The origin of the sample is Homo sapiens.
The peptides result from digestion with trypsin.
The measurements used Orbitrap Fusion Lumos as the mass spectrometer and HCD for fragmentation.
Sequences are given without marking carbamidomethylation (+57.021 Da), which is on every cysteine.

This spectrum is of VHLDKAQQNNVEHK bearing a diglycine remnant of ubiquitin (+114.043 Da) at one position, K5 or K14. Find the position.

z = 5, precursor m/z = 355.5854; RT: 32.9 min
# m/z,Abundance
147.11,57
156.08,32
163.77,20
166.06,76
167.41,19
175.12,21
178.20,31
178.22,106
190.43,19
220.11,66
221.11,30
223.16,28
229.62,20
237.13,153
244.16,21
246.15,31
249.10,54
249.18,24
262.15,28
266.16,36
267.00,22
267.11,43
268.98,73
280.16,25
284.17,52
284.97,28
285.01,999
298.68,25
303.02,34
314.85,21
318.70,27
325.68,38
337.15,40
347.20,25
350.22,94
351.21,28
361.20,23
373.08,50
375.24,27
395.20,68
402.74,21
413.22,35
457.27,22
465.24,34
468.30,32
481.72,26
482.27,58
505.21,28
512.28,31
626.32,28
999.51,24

Placement on K5 fits y_1+ at 147.11, y_2+ at 284.17 and y_3+ at 413.22; placement on K14 does not. It sits on K5: VHLDK[GG]AQQNNVEHK.

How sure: 0.99
Identified fragments:
ion	m/z
y_1+	147.11
y_2+	284.17
y_3+	413.22
y_4+	512.28
y_5+	626.32
b_2+	237.13
b_3+	350.22
b_4+	465.24
y_2-H2O+	266.16
y_3-H2O+	395.20